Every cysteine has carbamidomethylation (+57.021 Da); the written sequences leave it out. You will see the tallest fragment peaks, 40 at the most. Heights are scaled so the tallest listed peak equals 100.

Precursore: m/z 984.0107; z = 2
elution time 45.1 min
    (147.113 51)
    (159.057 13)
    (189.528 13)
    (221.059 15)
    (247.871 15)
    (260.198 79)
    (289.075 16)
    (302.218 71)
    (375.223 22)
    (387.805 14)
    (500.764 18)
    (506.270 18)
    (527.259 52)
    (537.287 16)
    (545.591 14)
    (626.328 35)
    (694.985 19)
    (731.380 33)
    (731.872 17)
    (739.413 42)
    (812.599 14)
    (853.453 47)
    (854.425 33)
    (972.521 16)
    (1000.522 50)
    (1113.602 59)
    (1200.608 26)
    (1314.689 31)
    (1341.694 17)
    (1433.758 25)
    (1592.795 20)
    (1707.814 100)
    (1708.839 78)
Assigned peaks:
mz,ion
147.113,y(1) +K
260.198,y(2) +L
375.223,y(3) +D
506.270,y(4) +M
1341.694,y(11)
527.259,b(5)
626.328,b(6) +V
739.413,b(7) +I
853.453,b(8) +N
1000.522,b(9) +F
500.764,b(9)++
1113.602,b(10) +L
1314.689,b(12) +SN
731.380,b(13)++ +F
1592.795,b(14) +M
1707.814,b(15) +D
854.425,b(15)++
Likeliest peptide: [+26.0157]-RAGTDVINFLSNFMDLK
Reliability: 0.70

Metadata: The sample originates from Ursus arctos arctos. Sample details: material: blood plasma (EDTA); extract: 50K MWCO filter permeate. enzyme=trypsin. Instrument: Q Exactive HF, HCD.